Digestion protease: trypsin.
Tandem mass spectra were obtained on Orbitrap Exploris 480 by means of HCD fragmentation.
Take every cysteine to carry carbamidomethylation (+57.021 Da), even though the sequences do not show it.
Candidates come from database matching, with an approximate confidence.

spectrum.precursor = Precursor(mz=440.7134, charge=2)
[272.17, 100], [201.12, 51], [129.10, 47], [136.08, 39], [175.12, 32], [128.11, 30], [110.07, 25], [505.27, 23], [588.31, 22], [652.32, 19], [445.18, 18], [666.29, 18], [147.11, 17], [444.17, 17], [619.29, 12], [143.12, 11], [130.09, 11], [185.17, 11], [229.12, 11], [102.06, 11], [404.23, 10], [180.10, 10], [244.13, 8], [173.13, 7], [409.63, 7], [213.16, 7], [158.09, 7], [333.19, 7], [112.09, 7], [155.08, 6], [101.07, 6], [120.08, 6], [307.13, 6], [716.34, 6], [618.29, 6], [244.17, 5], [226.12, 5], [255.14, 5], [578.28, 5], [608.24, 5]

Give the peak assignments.
175.12 -> y1, 333.19 -> y3, 404.23 -> y4, 505.27 -> y5, 652.32 -> y6, 229.12 -> b2, 158.09 -> y1-NH3, 244.13 -> y5-H2O++, 588.31 -> y6-CH4SO, 201.12 -> a2, 112.09 -> R-NH3 immonium

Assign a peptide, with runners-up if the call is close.
DIM[Oxidation]TATGR (prob. 99%)

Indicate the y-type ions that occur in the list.
y1, y3, y4, y5 and y6.

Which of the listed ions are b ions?
b2.

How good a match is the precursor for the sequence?
The calculated value is m/z 440.7133, and the resulting error is +0.3 ppm.